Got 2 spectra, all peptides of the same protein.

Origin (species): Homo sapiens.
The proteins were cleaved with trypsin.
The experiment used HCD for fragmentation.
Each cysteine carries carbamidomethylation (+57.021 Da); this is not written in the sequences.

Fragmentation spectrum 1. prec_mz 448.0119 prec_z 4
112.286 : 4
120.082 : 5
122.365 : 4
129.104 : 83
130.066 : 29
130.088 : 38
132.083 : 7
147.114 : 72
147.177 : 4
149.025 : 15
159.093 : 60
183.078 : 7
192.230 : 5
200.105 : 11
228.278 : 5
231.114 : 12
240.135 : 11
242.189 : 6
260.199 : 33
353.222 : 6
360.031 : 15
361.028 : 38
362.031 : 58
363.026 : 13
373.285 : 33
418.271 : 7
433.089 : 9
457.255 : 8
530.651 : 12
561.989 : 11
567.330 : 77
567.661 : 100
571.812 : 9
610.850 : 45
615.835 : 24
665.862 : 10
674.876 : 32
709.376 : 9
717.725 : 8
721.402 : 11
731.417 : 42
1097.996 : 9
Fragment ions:
ion	m/z
y1 +K	147.114
y2 +L	260.199
y3 +L	373.285
y9++	610.850
y10++ +Q	674.876
y11++ +L	731.417
y12+++ +K	530.651
b2 +AQ	200.105
b10++	615.835
y1-H2O	129.104
y1-NH3	130.088
y2-H2O	242.189
b2-NH3	183.078
imm W	159.093
ID: AQKLQYRVNEWLLK
Confidence in the match: 0.99

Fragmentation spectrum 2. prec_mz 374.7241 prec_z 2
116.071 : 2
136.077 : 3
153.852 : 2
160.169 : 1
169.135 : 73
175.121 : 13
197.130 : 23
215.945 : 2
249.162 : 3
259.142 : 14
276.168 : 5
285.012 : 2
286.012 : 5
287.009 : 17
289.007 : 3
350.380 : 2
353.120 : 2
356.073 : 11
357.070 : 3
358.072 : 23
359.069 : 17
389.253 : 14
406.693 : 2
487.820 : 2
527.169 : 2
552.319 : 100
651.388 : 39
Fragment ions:
ion	m/z
y1 +R	175.121
y2 +T	276.168
y3 +I	389.253
y4 +Y	552.319
y5 +V	651.388
b2 +PV	197.130
y2-NH3	259.142
a2	169.135
imm Y	136.077
ID: PVYITR
Confidence in the match: 0.99

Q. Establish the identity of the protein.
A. Carbonic anhydrase-related protein 10 (CA10, Q9NS85).

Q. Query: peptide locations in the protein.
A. PVYITR (256-261), AQKLQYRVNEWLLK (315-328).

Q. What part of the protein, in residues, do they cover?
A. 6% coverage, from 20 of 328 residues.